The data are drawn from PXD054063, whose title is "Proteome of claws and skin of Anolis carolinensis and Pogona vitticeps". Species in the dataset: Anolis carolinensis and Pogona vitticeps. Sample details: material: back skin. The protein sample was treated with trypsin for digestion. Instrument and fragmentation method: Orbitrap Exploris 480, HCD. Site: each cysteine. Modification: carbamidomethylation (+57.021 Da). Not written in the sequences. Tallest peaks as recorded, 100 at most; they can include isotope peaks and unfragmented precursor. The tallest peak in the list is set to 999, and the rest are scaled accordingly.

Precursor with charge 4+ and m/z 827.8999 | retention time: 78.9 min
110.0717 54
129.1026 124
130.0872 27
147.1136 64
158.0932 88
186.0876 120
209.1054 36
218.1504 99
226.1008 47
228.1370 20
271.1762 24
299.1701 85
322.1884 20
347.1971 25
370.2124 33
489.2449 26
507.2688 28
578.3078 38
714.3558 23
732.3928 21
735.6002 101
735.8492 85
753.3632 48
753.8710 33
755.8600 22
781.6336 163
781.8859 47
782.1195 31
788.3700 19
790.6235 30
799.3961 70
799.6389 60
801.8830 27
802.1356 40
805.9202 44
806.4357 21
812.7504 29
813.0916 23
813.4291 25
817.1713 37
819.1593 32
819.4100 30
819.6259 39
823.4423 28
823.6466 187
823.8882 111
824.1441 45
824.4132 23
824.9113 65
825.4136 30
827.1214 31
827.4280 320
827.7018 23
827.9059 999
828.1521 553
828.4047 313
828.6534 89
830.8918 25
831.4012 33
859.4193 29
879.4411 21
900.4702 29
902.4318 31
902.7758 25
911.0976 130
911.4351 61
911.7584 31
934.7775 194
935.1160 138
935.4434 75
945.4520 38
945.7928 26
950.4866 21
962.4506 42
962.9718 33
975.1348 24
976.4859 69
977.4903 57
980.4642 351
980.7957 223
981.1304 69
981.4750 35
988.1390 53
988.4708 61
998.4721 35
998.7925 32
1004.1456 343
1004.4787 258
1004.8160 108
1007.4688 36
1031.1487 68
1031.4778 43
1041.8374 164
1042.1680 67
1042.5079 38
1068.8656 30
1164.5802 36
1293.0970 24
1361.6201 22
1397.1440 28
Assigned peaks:
| m/z | ion |
|---|---|
| 147.1136 | y1 +K |
| 218.1504 | y2 +A |
| 347.1971 | y3 +E |
| 824.9113 | y13(2+) |
| 962.4506 | y15(2+) +CD |
| 911.0976 | y22(3+) |
| 934.7775 | y23(3+) +A |
| 980.4642 | y24(3+) +H |
| 1004.1456 | y25(3+) +A |
| 753.3632 | y25(4+) |
| 1041.8374 | y26(3+) +L |
| 781.6336 | y26(4+) |
| 186.0876 | b2 +NA |
| 299.1701 | b3 +L |
| 370.2124 | b4 +A |
| 507.2688 | b5 +H |
| 578.3078 | b6 +A |
| 830.8918 | b15(2+) |
| 859.4193 | b22(3+) |
| 902.4318 | b23(3+) +E |
| 945.4520 | b24(3+) +E |
| 988.1390 | b25(3+) +Q |
| 1031.1487 | b26(3+) +E |
| 129.1026 | y1-18 |
| 130.0872 | y1-17 |
| 158.0932 | a2 |
| 271.1762 | a3 |
| 823.6466 | p-17(4+) |
| 827.9059 | p(4+) |
| 209.1054 | internal AH |
| 322.1884 | internal LAH |
| 110.0717 | imm. H |
| 781.8859 | y26(4+) M+1 |
| 825.4136 | y13(2+) M+1 |
| 828.1521 | p(4+) M+1 |
| 828.4047 | p(4+) M+2 |
| 828.6534 | p(4+) M+3 |
| 911.4351 | y22(3+) M+1 |
| 935.1160 | y23(3+) M+1 |
| 935.4434 | y23(3+) M+2 |
| 945.7928 | b24(3+) M+1 |
| 980.7957 | y24(3+) M+1 |
| 981.1304 | y24(3+) M+2 |
| 988.4708 | b25(3+) M+1 |
| 1004.4787 | y25(3+) M+1 |
| 1004.8160 | y25(3+) M+2 |
| 1031.4778 | b26(3+) M+1 |
| 1042.1680 | y26(3+) M+1 |
| 1042.5079 | y26(3+) M+2 |
Putative peptide: NALAHALQSARHDCDLLREQFEEEQEAK
How sure: fairly high
Other contenders: none
Mods: only the fixed ones
Elemental formula: C138H218N44O49S
Calculated mass: 3307.5640 Da
Precursor error: +2.0 ppm
Share of listed intensity explained: 74%
Backbone bonds with an ion: 13 of 27
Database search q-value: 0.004
Neutral mass: 3307.570 Da
Stretches of unproven order: N1-A2, L7-D13, C14-D15, L16-E22